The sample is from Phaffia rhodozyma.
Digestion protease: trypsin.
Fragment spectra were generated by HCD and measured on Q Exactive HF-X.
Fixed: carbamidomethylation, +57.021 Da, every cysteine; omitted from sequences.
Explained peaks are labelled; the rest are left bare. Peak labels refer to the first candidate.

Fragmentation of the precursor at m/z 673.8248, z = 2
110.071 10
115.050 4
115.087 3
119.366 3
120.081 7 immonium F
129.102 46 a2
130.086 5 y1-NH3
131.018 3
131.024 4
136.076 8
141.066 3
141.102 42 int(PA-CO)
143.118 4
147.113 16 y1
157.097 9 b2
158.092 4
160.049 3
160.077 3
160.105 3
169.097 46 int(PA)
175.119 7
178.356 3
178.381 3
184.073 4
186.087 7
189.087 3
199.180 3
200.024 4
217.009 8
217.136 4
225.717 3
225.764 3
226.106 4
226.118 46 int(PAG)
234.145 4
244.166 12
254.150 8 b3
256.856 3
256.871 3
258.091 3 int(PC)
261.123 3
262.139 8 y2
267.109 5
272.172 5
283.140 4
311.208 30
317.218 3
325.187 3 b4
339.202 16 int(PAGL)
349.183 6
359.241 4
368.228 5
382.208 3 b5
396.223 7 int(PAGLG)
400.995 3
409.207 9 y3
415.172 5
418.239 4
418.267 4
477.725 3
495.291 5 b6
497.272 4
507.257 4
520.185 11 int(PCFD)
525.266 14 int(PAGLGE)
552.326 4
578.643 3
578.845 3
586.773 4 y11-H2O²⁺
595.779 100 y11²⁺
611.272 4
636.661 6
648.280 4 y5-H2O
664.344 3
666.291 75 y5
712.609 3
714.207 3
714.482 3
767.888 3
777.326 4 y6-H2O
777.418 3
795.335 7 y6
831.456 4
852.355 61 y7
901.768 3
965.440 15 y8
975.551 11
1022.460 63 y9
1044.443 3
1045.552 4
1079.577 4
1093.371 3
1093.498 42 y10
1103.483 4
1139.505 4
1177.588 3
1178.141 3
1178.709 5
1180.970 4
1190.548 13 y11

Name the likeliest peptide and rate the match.
GVPAGLGEPCFDK (99%)

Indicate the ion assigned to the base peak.
The ion y11²⁺ gives the peak at m/z 595.779; it corresponds to the last 11 residues (PAGLGEPCFDK), charge 2+.